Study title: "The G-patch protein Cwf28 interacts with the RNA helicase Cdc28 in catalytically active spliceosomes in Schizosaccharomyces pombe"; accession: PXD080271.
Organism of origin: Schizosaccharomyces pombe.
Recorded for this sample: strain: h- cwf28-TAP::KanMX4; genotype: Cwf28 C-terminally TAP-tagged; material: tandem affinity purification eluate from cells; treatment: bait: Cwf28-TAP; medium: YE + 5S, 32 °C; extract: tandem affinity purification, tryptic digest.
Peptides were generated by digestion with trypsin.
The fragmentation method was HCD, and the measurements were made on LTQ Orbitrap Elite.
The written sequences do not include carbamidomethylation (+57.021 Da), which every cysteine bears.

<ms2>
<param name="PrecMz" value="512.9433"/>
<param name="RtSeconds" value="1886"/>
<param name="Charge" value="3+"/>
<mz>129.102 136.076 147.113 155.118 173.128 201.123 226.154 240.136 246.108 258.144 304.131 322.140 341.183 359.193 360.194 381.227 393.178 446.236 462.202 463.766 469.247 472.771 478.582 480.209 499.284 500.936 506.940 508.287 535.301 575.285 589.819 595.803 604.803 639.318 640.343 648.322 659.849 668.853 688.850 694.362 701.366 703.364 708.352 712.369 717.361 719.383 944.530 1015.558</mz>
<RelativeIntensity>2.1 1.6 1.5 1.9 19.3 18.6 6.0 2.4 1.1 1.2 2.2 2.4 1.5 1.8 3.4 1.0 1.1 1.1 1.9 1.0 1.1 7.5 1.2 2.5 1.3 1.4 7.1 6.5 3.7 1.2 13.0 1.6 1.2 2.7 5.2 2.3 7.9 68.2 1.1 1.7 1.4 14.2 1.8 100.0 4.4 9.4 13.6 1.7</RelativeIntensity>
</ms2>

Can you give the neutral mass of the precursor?
Using (m/z − 1.00728) × 3, the mass is 1535.808 Da.

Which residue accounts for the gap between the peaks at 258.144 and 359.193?
The gap comes to 101.049. The residue that fits is threonine (T), residue mass 101.048.

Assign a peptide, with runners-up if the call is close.
#1 LSGTYAPKPSPGPHK: very strong, 99%

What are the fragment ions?
129.10 y1-H2O, 136.08 Y immonium, 147.11 y1, 173.13 a2, 201.12 b2, 226.15 internal PK, 240.14 b3-H2O, 246.11 internal SGT, 258.14 b3, 304.13 internal GTY-H2O, 322.14 internal GTY, 341.18 b4-H2O, 359.19 b4, 360.19 y7(2+), 381.23 y3, 393.18 internal GTYA, 446.24 y13(3+), 463.77 y9-H2O(2+), 472.77 y9(2+), 499.28 y10-H2O(2+), 506.94 precursor-H2O(3+), 508.29 y10(2+), 535.30 y5, 575.29 b6-H2O, 589.82 y11(2+), 640.34 y12(2+), 659.85 y13-H2O(2+), 668.85 y13(2+), 701.37 y7-H2O, 703.36 y14-H2O(2+), 712.37 y14(2+), 719.38 y7, 944.53 y9